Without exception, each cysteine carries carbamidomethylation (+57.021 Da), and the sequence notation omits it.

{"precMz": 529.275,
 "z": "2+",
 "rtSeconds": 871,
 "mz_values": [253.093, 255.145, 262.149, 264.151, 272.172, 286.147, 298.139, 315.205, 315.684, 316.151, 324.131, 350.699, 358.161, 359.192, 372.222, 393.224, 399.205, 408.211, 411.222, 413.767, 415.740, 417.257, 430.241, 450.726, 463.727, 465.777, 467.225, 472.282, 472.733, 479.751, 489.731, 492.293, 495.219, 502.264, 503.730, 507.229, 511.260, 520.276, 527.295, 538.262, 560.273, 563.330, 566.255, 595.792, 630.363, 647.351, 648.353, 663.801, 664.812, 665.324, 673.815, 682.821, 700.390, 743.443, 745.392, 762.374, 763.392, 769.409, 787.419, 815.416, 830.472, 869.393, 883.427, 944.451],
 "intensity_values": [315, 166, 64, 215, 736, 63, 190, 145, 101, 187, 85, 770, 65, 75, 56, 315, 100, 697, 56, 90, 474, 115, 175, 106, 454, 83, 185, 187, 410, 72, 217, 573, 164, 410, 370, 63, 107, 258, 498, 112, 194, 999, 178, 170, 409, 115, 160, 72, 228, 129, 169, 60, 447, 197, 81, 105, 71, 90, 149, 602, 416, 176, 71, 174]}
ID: LEDHAVFAR
Match confidence: confident
PTMs: none; Molecular formula: C47H72N14O14; Intensity explained: 46%; Bonds covered: 7 of 8; Protein: Acetyltransferase, GNAT family (MXAN_1079, Q1DDD4); Position in protein: 15-23; Organism: Myxococcus xanthus
Assigned peaks:
253.093 → internal-DH
324.131 → internal-DHA
350.699 → y6^2
358.161 → b3
393.224 → y3
399.205 → y7-H2O^2
408.211 → y7^2
463.727 → y8-H2O^2
467.225 → a4
472.733 → y8^2
492.293 → y4
495.219 → b4
538.262 → a5
563.330 → y5
566.255 → b5
665.324 → b6
700.390 → y6
815.416 → y7
883.427 → b8
944.451 → y8
Probably mixed in: DLSLKTEPR/2 at m/z 529.80, with y2 272.172, b3 316.151, y4 502.264, y6 743.443, b7 787.419, y7 830.472

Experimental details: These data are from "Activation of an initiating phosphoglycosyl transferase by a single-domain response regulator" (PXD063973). The sample was taken from Myxococcus xanthus DK 1622. Sample details: strain: DK1622 background; material: cells. The enzyme used for digestion was trypsin. How were the spectra acquired? On Orbitrap Exploris 480, using HCD.